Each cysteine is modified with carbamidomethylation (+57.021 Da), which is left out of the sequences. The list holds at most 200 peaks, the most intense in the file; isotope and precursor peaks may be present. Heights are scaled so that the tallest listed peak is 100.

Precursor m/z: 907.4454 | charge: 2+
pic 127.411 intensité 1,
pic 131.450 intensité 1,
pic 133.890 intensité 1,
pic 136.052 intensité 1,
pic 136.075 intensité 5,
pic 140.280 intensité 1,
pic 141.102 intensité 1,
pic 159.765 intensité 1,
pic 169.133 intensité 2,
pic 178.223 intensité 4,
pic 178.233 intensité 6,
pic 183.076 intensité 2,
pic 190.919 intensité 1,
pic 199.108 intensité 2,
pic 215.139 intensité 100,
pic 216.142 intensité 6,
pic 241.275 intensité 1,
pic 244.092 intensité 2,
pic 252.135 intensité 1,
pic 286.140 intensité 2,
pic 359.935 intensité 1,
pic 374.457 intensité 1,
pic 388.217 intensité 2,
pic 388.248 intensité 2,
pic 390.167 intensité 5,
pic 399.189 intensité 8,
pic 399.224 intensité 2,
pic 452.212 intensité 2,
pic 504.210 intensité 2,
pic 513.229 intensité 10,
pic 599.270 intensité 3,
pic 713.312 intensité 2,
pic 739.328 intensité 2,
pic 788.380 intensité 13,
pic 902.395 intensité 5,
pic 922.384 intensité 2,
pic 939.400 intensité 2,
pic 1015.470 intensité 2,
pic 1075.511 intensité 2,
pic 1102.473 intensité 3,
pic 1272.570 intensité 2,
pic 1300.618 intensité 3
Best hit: [Acetyl]-GTPTAENPEYLGLDVPV 40%
Annotation:
mz,ion
136.075,imm Y
183.076,b2-H2O
199.108,int TP
215.139,y2
216.142,y2 isotope
244.092,int EN
286.140,int GLD
390.167,int PEY
399.189,b4
399.224,int LGLD
452.212,b5-H2O
504.210,int NPEY
513.229,int PTAEN
599.270,b6
713.312,b7
922.384,b9-NH3
939.400,b9
1102.473,b10
1272.570,b12

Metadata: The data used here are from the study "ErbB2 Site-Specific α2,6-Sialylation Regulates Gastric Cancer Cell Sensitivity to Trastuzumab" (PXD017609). The biological source of the sample is Homo sapiens. The sample: material: ErbB2 immunoprecipitate, gel band. Proteolysis was carried out with trypsin. Instrument: Orbitrap Fusion, HCD.